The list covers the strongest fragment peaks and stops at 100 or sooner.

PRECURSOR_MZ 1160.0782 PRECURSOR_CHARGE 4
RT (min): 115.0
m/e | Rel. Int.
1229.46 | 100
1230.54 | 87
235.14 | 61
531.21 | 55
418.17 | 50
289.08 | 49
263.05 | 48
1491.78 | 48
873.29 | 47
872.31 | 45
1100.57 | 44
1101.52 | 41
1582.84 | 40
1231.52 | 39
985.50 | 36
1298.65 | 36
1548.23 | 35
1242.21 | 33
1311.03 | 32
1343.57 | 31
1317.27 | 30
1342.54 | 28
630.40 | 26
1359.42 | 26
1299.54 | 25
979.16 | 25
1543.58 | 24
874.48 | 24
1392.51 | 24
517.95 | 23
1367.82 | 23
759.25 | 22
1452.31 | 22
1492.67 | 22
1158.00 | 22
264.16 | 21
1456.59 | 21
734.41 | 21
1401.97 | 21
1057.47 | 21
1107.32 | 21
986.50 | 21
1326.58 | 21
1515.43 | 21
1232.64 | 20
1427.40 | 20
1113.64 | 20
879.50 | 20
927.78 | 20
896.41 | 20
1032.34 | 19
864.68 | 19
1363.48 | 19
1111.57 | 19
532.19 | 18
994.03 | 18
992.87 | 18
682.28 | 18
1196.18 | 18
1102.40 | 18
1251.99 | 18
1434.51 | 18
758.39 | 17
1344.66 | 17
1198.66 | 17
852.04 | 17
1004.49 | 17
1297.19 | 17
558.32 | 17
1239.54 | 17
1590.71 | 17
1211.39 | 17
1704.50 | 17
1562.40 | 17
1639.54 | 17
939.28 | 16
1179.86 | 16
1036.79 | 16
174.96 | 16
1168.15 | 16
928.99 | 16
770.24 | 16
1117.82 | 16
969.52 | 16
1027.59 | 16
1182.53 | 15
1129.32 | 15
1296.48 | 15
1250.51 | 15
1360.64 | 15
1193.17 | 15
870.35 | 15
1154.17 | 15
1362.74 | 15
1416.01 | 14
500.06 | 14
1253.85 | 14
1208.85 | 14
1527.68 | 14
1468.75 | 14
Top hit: VYVSSFWPQEYKPDTHQ(deam)ELFLQEEISLLEDLNQVIENR (0.20); VYVSSFWPQEYKPDTHQELFLQEEISLLEDLNQVIENR at M+1 (0.20); VYVSSFWPQEYKPDTHQELFLQ(deam)EEISLLEDLNQVIENR (0.15); VYVSSFWPQ(deam)EYKPDTHQELFLQEEISLLEDLNQVIENR (0.10)
Measured neutral mass: 4636.284 Da
Peaks accounted for for the leading candidate: y(10) 1229.46, y(10) 13C 1230.54, a(2) 235.14, y(4) 531.21, y(3) 418.17, y(2) 289.08, b(2) 263.05, b(24)++ 1491.78, y(7) 872.31, y(9) 1100.57, b(26)-H2O++ 1582.84, y(8) 985.50, b(21)++ 1298.65, b(25)++ 1548.23, b(20)++ 1242.21, y(11) 1342.54, y(5) 630.40, y(24)++ 1456.59, y(8) 13C 986.50, b(23)++ 1427.40, y(4) 13C 532.19, y(6) 758.39, y(26)++ 1562.40, y(1) 174.96, b(22)++ 1362.74

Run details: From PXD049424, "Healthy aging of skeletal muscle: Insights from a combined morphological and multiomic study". The sample derives from Homo sapiens. The sample: material: skeletal muscle biopsy; clinical group: healthy (no neuromuscular disorder); extract: whole tissue protein lysate, tryptic digest. Proteins were digested with trypsin. MS/MS on Orbitrap Fusion Lumos, fragmentation by HCD. Fragment masses are of low resolution, good to about 0.5 m/z.